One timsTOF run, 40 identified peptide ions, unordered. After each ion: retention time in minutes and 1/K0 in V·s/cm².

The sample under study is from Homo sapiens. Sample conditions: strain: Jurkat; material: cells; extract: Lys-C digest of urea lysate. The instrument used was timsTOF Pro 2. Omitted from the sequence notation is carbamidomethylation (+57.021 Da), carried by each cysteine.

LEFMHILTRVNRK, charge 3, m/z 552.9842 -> 1/K0 0.810, RT 30.4 min
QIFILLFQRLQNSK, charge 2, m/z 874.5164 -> 1/K0 1.114, RT 45.2 min
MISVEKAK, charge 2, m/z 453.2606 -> 1/K0 0.793, RT 17.2 min
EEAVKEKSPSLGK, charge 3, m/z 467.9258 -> 1/K0 0.761, RT 15.5 min
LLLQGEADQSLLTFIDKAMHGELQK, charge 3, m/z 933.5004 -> 1/K0 1.088, RT 52.1 min
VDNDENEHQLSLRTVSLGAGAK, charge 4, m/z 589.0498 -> 1/K0 0.869, RT 27.8 min
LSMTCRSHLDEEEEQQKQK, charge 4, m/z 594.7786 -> 1/K0 0.822, RT 18.0 min
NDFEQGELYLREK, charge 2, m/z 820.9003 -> 1/K0 1.057, RT 29.2 min
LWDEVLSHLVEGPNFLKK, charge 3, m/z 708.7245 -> 1/K0 0.951, RT 45.6 min
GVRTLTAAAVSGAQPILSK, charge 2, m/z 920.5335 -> 1/K0 1.135, RT 31.3 min
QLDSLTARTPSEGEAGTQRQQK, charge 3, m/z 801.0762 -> 1/K0 1.017, RT 20.7 min
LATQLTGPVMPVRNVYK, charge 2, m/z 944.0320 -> 1/K0 1.124, RT 32.0 min
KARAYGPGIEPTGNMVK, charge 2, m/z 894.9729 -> 1/K0 1.060, RT 22.4 min
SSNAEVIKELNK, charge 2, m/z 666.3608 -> 1/K0 0.959, RT 22.7 min
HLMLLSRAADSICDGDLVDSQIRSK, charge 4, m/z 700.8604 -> 1/K0 0.955, RT 34.7 min
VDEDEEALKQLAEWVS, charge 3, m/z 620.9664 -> 1/K0 0.759, RT 48.1 min
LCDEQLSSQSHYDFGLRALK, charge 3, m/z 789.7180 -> 1/K0 0.976, RT 31.9 min
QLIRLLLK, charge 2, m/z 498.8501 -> 1/K0 0.839, RT 33.2 min
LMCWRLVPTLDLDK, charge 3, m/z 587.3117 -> 1/K0 0.804, RT 42.2 min
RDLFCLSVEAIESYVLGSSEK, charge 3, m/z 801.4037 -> 1/K0 1.022, RT 54.0 min
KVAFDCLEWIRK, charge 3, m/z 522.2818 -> 1/K0 0.767, RT 32.9 min
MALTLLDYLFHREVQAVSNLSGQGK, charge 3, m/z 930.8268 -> 1/K0 1.060, RT 51.7 min
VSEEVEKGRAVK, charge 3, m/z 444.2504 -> 1/K0 0.714, RT 13.6 min
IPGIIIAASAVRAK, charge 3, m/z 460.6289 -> 1/K0 0.804, RT 34.0 min
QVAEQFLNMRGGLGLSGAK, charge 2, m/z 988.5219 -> 1/K0 1.188, RT 35.7 min
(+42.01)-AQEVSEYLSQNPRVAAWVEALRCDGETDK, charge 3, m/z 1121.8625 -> 1/K0 1.244, RT 48.9 min
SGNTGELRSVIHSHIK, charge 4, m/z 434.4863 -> 1/K0 0.731, RT 22.6 min
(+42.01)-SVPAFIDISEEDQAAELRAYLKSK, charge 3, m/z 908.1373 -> 1/K0 1.039, RT 46.3 min
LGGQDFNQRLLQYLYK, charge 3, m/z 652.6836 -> 1/K0 0.848, RT 40.5 min
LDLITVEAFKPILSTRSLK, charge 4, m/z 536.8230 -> 1/K0 0.839, RT 42.2 min
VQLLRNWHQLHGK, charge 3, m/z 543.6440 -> 1/K0 0.784, RT 24.0 min
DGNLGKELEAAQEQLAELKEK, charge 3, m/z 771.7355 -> 1/K0 1.018, RT 39.7 min
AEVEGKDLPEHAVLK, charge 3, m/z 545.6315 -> 1/K0 0.820, RT 23.1 min
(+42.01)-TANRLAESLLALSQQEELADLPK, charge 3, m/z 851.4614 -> 1/K0 1.097, RT 51.0 min
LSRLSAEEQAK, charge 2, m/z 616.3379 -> 1/K0 0.905, RT 16.9 min
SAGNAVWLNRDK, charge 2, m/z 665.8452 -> 1/K0 0.961, RT 22.9 min
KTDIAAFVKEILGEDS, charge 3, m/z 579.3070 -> 1/K0 0.775, RT 49.5 min
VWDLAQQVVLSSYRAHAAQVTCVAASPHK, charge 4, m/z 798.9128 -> 1/K0 1.014, RT 37.9 min
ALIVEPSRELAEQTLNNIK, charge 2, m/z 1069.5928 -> 1/K0 1.210, RT 37.2 min
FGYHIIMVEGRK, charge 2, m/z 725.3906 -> 1/K0 0.999, RT 28.1 min